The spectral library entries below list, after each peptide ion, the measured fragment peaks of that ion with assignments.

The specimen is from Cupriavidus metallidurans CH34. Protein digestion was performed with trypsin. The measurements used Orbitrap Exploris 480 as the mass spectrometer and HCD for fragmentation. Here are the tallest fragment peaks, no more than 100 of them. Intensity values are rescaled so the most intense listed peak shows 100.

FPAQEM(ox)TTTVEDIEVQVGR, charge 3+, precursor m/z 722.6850
mz 157.097; rel 15
mz 157.134; rel 26
mz 159.092; rel 20
mz 166.060; rel 10
mz 169.096; rel 17
mz 173.092; rel 11
mz 173.128; rel 21
mz 175.120; rel 43; ion y1
mz 183.113; rel 17
mz 183.149; rel 12
mz 192.029; rel 11
mz 200.139; rel 19
mz 201.123; rel 41
mz 213.088; rel 9
mz 219.149; rel 17
mz 228.134; rel 28
mz 229.119; rel 25
mz 232.140; rel 22; ion y2
mz 235.111; rel 12
mz 240.134; rel 20
mz 244.094; rel 10
mz 244.130; rel 24
mz 244.164; rel 13
mz 245.130; rel 13; ion b2
mz 246.182; rel 10
mz 251.150; rel 18
mz 257.159; rel 11
mz 261.157; rel 14
mz 283.139; rel 11
mz 315.133; rel 11
mz 323.173; rel 13
mz 331.209; rel 11; ion y3
mz 357.174; rel 11; ion internal-EVQ
mz 369.170; rel 9
mz 420.688; rel 10
mz 440.210; rel 11
mz 457.234; rel 10
mz 459.266; rel 21; ion y4
mz 460.187; rel 16
mz 494.213; rel 22
mz 503.219; rel 11
mz 503.726; rel 17
mz 558.334; rel 39; ion y5
mz 628.293; rel 10
mz 645.335; rel 100
mz 660.333; rel 10
mz 667.332; rel 11
mz 685.353; rel 17
mz 687.375; rel 52; ion y6
mz 689.367; rel 13
mz 734.417; rel 11
mz 744.393; rel 31
mz 800.464; rel 27; ion y7
mz 801.443; rel 14
mz 829.391; rel 12
mz 831.436; rel 65
mz 915.490; rel 35; ion y8
mz 916.473; rel 26
mz 951.473; rel 14
mz 979.441; rel 15
mz 987.453; rel 18
mz 1005.429; rel 22; ion b9-H2O
mz 1006.460; rel 13
mz 1044.526; rel 19; ion y9
mz 1045.513; rel 20
mz 1058.556; rel 13
mz 1072.520; rel 12
mz 1114.515; rel 13
mz 1161.536; rel 11
mz 1366.602; rel 17; ion b12
ID confidence: confident, 99%